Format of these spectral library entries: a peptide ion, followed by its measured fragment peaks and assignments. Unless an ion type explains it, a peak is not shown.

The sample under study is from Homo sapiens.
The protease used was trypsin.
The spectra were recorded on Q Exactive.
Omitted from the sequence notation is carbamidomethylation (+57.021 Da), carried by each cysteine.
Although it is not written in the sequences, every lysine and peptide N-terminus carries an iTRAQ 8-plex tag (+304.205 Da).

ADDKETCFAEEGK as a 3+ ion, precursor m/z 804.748
305.207	67	cleaved tag
376.244	43	b1
451.315	30	y1
491.271	100	b2
508.336	65	y2
584.324	19	b5++
606.299	54	b3
637.375	27	y3
766.417	29	y4
837.460	25	y5
984.520	18	y6
1251.645	68	b6-NH3
Est. probability: 99%

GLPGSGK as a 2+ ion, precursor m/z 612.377
305.209	21	cleaved tag
362.231	100	b1
447.321	46	a2
451.316	22	y1
475.316	54	b2
508.336	12	y2
595.372	8	y3
652.388	6	y4
749.443	52	y5
Est. probability: 99%

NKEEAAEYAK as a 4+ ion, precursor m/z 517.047
102.055	21	E immonium
136.076	100	Y immonium
305.209	27	cleaved tag
419.252	25	b1
426.278	29	b2++
451.315	80	y1
490.799	23	b3++
522.352	39	y2
555.321	57	b4++
590.839	43	b5++
626.359	33	b6++
685.417	10	y3
690.880	26	b7++
Est. probability: 99%

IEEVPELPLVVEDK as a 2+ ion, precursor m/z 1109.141
310.213	8	internal PLV
340.187	10	internal PEL
390.300	20	a1
418.294	83	b1
451.315	60	y1
519.340	8	a2
547.336	38	b2
566.343	11	y2
648.384	19	a3
676.378	100	b3
695.386	11	y3
747.453	17	a4
775.447	49	b4
794.447	8	y4
1001.544	17	b6
1103.663	12	y7
1114.624	12	b7
1442.846	13	y10
Est. probability: 99%

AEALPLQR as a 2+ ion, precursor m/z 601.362
101.071	25	Q immonium
102.055	16	E immonium
158.093	26	y1-NH3
175.119	100	y1
286.151	18	y2-NH3
376.246	42	b1
496.288	35	y4-NH3
505.285	24	b2
513.315	40	y4
576.327	47	b3
689.411	32	b4
697.438	38	y6
826.476	27	y7
Est. probability: 98%